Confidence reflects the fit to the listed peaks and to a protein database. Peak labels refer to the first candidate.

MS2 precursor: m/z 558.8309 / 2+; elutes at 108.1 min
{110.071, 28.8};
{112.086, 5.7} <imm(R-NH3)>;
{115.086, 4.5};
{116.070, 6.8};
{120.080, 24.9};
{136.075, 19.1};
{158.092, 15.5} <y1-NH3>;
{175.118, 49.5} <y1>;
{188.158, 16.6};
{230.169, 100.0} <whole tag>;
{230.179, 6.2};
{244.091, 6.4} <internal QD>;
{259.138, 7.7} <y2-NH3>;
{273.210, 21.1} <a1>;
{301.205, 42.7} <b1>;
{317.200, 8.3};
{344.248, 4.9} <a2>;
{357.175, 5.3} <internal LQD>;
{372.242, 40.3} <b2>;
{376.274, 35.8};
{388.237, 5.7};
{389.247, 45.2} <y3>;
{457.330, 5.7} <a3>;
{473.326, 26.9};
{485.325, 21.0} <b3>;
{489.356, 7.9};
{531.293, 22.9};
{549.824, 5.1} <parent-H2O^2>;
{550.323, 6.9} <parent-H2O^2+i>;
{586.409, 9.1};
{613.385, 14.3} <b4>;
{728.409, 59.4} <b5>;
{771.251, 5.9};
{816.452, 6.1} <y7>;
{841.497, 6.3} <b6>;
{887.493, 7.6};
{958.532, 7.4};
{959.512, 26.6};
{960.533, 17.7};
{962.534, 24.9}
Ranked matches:
#1 [TMT6plex]-AALQDLTR (near certain)
PTMs: a TMT 6/10/11-plex tag on the N-terminus
Elemental formula: C45[13C]4H86N13[15N]O15
Calculated mass: 1115.6502 Da
Error: -2.6 ppm
Intensity explained: 60%
Backbone bonds with an ion: 7 of 7
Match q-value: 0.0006

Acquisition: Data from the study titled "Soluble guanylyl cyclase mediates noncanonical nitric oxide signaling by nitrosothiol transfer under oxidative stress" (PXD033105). The study covers Mus musculus and Rattus norvegicus. enzyme=trypsin. Spectra from Q Exactive HF.